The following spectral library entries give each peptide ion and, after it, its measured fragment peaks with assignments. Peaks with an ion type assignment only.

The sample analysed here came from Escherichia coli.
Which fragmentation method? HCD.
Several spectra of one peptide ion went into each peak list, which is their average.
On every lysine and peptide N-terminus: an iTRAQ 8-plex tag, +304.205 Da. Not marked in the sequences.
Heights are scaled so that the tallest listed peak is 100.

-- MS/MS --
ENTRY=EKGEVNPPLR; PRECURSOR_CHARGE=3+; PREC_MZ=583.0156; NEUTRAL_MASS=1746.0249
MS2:
- mz: 102.056, rel: 10, label: imm(E)
- mz: 158.094, rel: 16, label: y1-NH3
- mz: 175.121, rel: 100, label: y1
- mz: 305.212, rel: 44, label: cleaved tag
- mz: 368.234, rel: 7, label: y3-NH3
- mz: 406.263, rel: 12, label: a1
- mz: 434.256, rel: 61, label: b1
- mz: 465.288, rel: 19, label: y4-NH3
- mz: 482.315, rel: 31, label: y4
- mz: 526.817, rel: 16, label: b4(2+)
- mz: 596.360, rel: 12, label: y5
- mz: 633.370, rel: 24, label: b6(2+)
- mz: 657.404, rel: 6, label: y9(2+)
- mz: 695.428, rel: 12, label: y6
- mz: 721.921, rel: 33, label: b8-NH3(2+)
- mz: 881.491, rel: 15, label: y8
Conf.: 99%